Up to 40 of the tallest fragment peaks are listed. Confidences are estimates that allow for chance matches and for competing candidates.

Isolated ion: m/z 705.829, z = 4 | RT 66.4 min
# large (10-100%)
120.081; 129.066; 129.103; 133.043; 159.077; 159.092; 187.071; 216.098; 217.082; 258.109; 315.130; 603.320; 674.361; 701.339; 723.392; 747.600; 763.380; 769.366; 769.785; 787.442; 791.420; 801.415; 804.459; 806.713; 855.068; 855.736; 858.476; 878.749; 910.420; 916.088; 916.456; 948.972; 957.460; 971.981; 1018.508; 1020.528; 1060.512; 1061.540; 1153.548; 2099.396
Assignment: DAAGAEWC[Carbamidomethyl]QSYHGQKLC[Carbamidomethyl]AIASNQRV
Probability: 99%
Other candidates: none close
Modifications: carbamidomethylation on C8 and carbamidomethylation on C17; Elemental formula: C118H182N38O39S2; Calculated mass: 2819.2868 Da; Cleavages seen: 12 of 24; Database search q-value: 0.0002; Organism: Trichoplusia ni
Fragment matches: 129.07 [internal-AG] | 133.04 [imm(C(cam))] | 159.08 [a2] | 159.09 [imm(W)] | 187.07 [b2] | 216.10 [internal-QS] | 258.11 [b3] | 315.13 [b4] | 603.32 [y5] | 674.36 [y6] | 769.37 [y19³⁺] | 787.44 [y7] | 791.42 [y14²⁺] | 855.07 [y22³⁺] | 858.48 [y8] | 878.75 [y23³⁺] | 916.46 [y16²⁺] | 971.98 [y17-NH3²⁺] | 1018.51 [y9] | 1060.51 [y18²⁺] | 1153.55 [y19²⁺]

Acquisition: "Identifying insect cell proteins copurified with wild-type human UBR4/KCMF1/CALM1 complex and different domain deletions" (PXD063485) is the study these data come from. Organism of origin: Trichoplusia ni. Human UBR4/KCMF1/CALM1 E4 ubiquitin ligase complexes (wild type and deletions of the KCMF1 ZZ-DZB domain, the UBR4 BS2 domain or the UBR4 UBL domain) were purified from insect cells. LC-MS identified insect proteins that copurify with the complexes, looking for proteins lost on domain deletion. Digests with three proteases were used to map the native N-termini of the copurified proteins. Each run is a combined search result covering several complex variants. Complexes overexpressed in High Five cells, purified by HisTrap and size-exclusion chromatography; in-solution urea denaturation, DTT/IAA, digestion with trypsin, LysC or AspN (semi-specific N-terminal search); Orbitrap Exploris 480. Experimental condition: strain: High Five cells; material: purified recombinant human UBR4/KCMF1/CALM1 complex with copurified insect proteins; extract: HisTrap affinity and size-exclusion purification. Protease used: Asp-N. The peptide ions were fragmented by HCD; the mass spectrometer was Orbitrap Exploris 480.